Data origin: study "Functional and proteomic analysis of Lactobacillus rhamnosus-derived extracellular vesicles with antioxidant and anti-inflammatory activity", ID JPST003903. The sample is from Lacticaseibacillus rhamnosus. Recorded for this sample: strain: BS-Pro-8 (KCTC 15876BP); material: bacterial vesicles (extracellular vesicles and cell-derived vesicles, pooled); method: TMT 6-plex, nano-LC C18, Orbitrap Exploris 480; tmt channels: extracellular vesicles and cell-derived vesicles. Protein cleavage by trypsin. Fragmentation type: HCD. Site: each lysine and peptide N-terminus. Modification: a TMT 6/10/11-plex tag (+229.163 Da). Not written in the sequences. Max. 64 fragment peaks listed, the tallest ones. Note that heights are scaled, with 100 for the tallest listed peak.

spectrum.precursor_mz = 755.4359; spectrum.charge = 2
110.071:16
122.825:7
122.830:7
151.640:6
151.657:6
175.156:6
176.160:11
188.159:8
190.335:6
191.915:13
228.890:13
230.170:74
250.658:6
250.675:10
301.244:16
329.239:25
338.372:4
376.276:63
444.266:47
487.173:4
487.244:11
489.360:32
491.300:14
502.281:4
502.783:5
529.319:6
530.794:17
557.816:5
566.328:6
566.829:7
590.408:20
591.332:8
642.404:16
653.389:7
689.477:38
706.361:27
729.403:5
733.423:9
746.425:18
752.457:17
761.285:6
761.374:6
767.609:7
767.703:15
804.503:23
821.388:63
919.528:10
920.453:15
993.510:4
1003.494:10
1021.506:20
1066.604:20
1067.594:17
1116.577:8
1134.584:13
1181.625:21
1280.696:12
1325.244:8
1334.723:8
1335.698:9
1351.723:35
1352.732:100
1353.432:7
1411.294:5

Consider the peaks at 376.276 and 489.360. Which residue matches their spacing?
The observed gap, 113.084, agrees with the residue mass of leucine or isoleucine (L/I), 113.084.

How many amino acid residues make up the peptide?
9 amino acid residues.

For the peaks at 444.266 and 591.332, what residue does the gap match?
It works out to 147.066, which fits phenylalanine (F) (residue mass 147.068).

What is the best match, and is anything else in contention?
- VDFDDVTIK, confident, 99%

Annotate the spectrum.
230.17 tag ion
301.24 a1
329.24 b1
376.28 y1
444.27 b2
489.36 y2
590.41 y3
591.33 b3
689.48 y4
706.36 b4
746.43 prec-H2O++
804.50 y5
821.39 b5
919.53 y6
920.45 b6
993.51 a7
1003.49 b7-H2O
1021.51 b7
1066.60 y7
1116.58 b8-H2O
1134.58 b8
1181.63 y8

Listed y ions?
y1, y2, y3, y4, y5, y6, y7 and y8.

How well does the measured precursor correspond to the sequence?
Theory gives m/z 755.4319; the error is then +5.3 ppm.

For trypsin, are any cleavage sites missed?
Zero.

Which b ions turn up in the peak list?
b1, b2, b3, b4, b5, b6, b7 and b8.